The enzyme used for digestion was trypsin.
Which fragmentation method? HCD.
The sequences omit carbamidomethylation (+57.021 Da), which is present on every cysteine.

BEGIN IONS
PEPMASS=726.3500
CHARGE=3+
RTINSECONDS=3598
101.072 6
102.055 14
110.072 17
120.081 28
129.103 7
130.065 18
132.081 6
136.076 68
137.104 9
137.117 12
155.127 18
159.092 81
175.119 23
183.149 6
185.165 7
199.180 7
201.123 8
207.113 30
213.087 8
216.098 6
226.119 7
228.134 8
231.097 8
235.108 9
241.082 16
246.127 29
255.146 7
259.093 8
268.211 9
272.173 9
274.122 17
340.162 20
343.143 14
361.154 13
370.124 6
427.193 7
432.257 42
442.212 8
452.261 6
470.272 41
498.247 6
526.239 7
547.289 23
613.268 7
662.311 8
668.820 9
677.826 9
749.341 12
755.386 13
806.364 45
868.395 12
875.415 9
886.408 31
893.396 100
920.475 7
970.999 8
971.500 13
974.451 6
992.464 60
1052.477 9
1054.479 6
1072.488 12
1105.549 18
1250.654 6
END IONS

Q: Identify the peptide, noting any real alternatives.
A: CLSVSPGGQWLVSGSDDGSLR (confidence 99%)

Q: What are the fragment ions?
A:
175.12  y1 +R
432.26  y4 +GSL
547.29  y5 +D
662.31  y6 +D
749.34  y7 +S
806.36  y8 +G
893.40  y9 +S
992.46  y10 +V
1105.55  y11 +L
274.12  b2 +CL
361.15  b3 +S
886.41  b9
1072.49  b10 +W
974.45  y10-H2O
343.14  b3-H2O
442.21  b4-H2O
868.40  b9-H2O
1054.48  b10-H2O
246.13  a2
201.12  internal LS
340.16  internal PGGQ
526.24  internal PGGQW
101.07  Imm-Q
159.09  Imm-W

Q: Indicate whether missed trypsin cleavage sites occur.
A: No missed sites.

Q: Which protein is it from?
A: Ribosome biogenesis protein BOP1 (BOP1, Q14137), residues 418 to 438.

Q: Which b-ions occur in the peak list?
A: b2, b3, b9 and b10.

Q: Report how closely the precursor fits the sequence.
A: The m/z should be 726.3479 in theory, so the error is +2.9 ppm.